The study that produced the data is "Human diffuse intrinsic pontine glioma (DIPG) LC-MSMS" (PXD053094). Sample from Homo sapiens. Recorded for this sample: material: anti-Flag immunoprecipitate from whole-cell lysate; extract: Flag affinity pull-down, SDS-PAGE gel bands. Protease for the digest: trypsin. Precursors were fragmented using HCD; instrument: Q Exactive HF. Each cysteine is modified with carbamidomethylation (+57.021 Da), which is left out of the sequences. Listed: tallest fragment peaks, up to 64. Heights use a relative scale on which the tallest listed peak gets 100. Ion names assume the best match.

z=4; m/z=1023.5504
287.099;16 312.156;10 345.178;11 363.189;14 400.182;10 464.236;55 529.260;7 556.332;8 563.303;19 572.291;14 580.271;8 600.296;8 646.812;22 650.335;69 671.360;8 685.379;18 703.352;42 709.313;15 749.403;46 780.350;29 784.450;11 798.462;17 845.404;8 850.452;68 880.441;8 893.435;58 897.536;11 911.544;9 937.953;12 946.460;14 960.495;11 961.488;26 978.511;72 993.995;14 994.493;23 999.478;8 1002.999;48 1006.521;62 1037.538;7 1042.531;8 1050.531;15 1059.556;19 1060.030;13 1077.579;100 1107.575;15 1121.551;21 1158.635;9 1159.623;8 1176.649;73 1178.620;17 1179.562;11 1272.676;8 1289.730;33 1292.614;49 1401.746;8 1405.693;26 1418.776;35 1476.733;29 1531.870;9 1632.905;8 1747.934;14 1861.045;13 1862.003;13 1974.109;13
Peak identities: 363.189 is y3+, 464.236 is y4+, 563.303 is y5+, 650.335 is y6+, 749.403 is y7+, 850.452 is y8+, 978.511 is y9+, 1077.579 is y10+, 1176.649 is y11+, 1289.730 is y12+, 1418.776 is y13+, 1531.870 is y14+, 1632.905 is y15+, 1747.934 is y16+, 1974.109 is y18+, 580.271 is b5+, 709.313 is b6+, 780.350 is b7+, 893.435 is b8+, 1006.521 is b9+, 1121.551 is b10+, 1292.614 is b12+, 646.812 is b12++, 1405.693 is b13+, 703.352 is b13++, 1476.733 is b14+, 946.460 is b18++, 1002.999 is b19++, 345.178 is y3-H2O+, 960.495 is y9-H2O+, 961.488 is y9-NH3+, 1158.635 is y11-H2O+, 1159.623 is y11-NH3+, 845.404 is b16-NH3++, 880.441 is b17-H2O++, 937.953 is b18-NH3++, 993.995 is b19-H2O++, 994.493 is b19-NH3++, 1050.531 is b20-H2O++, 1107.575 is b21-NH3++, 287.099 is int. DGN, 400.182 is int. IDGN
Rank 1: AEIEHEALIDGNLATEANLIILDTLEIVVQTVSVTESK
Est. probability: 99%
Other candidates: nothing close
Calculated monoisotopic mass: 4090.1573 Da
Mass error: +3.7 ppm
Share of listed intensity explained: 83%
Backbone bonds with an ion: 26 of 37
Protein match: Dedicator of cytokinesis protein 7 (DOCK7, Q96N67)
Protein positions: 1463-1500
Taxon: Homo sapiens
Order not fixed by the main ion series: A1-H5, G11-N12, T15-N18, E36-K38